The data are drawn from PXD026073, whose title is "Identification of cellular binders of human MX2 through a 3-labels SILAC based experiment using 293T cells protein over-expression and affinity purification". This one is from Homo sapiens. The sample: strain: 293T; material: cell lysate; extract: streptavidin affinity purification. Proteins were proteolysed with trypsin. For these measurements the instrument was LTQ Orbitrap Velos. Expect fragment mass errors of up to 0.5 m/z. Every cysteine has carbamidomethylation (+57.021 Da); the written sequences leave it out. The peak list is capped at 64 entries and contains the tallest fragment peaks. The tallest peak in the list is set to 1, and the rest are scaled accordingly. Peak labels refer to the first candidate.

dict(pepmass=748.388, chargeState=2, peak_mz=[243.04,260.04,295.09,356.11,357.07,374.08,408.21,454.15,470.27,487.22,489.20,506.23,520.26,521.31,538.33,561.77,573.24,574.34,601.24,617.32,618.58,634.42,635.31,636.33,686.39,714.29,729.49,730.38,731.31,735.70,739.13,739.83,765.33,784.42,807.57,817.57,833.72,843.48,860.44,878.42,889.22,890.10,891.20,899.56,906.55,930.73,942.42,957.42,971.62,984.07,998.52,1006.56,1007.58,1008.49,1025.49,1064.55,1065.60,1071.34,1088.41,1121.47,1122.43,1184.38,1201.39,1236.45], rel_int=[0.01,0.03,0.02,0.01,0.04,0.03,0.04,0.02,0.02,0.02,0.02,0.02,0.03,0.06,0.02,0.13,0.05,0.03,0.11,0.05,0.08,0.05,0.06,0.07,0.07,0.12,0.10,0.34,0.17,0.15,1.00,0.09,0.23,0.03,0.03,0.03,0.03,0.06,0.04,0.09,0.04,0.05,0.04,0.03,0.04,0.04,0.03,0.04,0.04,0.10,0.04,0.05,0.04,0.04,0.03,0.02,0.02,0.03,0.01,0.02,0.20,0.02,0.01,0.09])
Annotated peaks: 243.04 [b2-NH3] | 260.04 [b2] | 295.09 [y2] | 356.11 [b3-H2O] | 357.07 [b3-NH3] | 374.08 [b3] | 408.21 [y3] | 454.15 [b4-NH3] | 521.31 [y4] | 561.77 [y9++] | 601.24 [b5-NH3] | 636.33 [y5] | 714.29 [b6-NH3] | 731.31 [b6] | 739.13 [parent-H2O++] | 765.33 [y6] | 878.42 [y7] | 957.42 [b8-H2O] | 1008.49 [y8-NH3] | 1025.49 [y8] | 1071.34 [b9-NH3] | 1088.41 [b9] | 1122.43 [y9] | 1236.45 [y10]
Rank 1: QMNPFIEDILNR(+6.02) (99%)
Modified residues: a heavy SILAC label on R12; Calculated mass: 1494.7596 Da; Explained intensity: 57%; Bonds covered: 9 of 11; Protein match: Exportin-T (XPOT, O43592); Precursor neutral mass: 1494.761 Da; Order not shown by the fragments: Q1-M2, N11-R12